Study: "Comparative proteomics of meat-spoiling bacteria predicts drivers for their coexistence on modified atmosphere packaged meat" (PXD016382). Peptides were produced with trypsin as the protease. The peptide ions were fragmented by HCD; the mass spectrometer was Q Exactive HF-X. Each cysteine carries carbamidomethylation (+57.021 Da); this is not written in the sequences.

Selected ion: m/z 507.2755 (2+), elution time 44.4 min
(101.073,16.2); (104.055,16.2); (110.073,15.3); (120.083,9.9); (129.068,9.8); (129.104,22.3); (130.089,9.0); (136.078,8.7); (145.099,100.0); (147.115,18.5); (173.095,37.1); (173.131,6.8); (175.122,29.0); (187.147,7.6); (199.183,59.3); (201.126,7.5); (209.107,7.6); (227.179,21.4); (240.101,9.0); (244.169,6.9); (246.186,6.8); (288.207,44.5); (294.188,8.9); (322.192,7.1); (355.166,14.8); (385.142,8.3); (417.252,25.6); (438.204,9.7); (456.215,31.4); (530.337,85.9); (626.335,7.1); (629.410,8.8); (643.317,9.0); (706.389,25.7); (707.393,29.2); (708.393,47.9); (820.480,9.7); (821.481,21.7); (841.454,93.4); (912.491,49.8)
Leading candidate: TAN[Ammonia-loss]DVLEIR
How sure: favoured
Other candidates: none found
Observed mass: 1012.536 Da
Assigned peaks:
y1	175.12
y2	288.21
y3	417.25
y4	530.34
y5	629.41
y7	841.45
y8	912.49
b2	173.10
b4	385.14
a2	145.10